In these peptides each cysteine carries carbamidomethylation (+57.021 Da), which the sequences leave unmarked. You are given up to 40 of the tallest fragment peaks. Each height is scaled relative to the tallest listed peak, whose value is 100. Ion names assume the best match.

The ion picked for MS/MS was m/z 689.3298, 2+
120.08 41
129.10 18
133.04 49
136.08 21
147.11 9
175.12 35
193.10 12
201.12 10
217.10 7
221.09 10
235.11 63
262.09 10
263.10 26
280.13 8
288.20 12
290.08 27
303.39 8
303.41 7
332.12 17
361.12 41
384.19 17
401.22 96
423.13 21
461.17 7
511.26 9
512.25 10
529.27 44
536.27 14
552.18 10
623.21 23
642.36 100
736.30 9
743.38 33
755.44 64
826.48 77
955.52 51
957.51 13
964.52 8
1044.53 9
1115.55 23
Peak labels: y1 175.12; y3 401.22; y4 529.27; y5 642.36; y6 755.44; y7 826.48; y8 955.52; y9 1115.55; b2 263.10; b3 423.13; b4 552.18; b5 623.21; b6 736.30; y3-17 384.19; y4-18 511.26; y4-17 512.25; a2 235.11; int CE-28 262.09; int CE 290.08; int CEA 361.12; F immonium 120.08; C(cam) immonium 133.04
Likeliest peptide: DFCEAILQPER, very high
Formula: C59H92N16O20S
Monoisotopic mass: 1376.6395 Da
Precursor mass error: +4.1 ppm
Share of listed intensity explained: 79%
Bond coverage: 8 of 10
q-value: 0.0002
Observed mass: 1376.645 Da
Order taken from the database: D1-F2, P9-E10

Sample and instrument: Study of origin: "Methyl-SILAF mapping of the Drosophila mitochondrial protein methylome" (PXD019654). This sample is of Drosophila melanogaster origin. Enzyme: trypsin. The fragments were produced by HCD.